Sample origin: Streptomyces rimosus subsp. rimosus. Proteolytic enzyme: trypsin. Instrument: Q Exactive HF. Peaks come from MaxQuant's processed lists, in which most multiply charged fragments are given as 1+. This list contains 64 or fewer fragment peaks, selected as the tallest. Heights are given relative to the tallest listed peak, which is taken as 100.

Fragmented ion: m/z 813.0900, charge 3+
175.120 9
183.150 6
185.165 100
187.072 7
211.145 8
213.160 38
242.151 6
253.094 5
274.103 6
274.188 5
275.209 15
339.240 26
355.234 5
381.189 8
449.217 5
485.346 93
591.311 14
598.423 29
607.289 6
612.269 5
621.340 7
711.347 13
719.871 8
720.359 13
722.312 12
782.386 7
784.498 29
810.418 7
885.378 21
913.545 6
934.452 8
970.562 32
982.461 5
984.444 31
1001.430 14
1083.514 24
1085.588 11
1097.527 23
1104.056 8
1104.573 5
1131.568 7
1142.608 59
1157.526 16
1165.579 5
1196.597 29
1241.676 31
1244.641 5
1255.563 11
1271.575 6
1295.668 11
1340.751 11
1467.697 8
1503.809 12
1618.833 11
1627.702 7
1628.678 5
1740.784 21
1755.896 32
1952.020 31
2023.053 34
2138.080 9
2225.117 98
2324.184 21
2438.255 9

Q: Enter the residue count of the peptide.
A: 23 residues.

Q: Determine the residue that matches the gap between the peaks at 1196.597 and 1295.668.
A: Gap: 99.071 | Match: valine (V) | Residue mass: 99.068

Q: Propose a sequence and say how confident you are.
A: IVSDAPVHDYVVGDGEGEIPLKK - very high

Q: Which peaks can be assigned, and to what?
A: y2+ 275.209, y4+ 485.346, y7+ 784.498, y8+ 913.545, y9+ 970.562, y10+ 1085.588, y11+ 1142.608, y12+ 1241.676, y12++ 621.340, y13+ 1340.751, y14+ 1503.809, y15+ 1618.833, y16+ 1755.896, y18+ 1952.020, y19+ 2023.053, y20+ 2138.080, y21+ 2225.117, y22+ 2324.184, b2+ 213.160, b10+ 1097.527, b11+ 1196.597, b12+ 1295.668, y6-H2O++ 355.234, y21-H2O++ 1104.056, a2+ 185.165, int. IP-CO 183.150, int. DA 187.072, int. IP 211.145, int. HD 253.094, int. SDA 274.103, int. PLK 339.240, int. PVHD 449.217, int. PVHDYV 711.347

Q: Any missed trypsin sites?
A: Missed cleavage count: 1; located after K22.

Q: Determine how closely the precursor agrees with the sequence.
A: By calculation the m/z is 813.0918, which means an error of -2.2 ppm.

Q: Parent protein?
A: DUF4191 domain-containing protein (SRIMR7_30015, A0ABY3Z7V4), residues 159 to 181.

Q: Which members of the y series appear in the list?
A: y2, y4, y7, y8, y9, y10, y11, y12, y13, y14, y15, y16, y18, y19, y20, y21 and y22.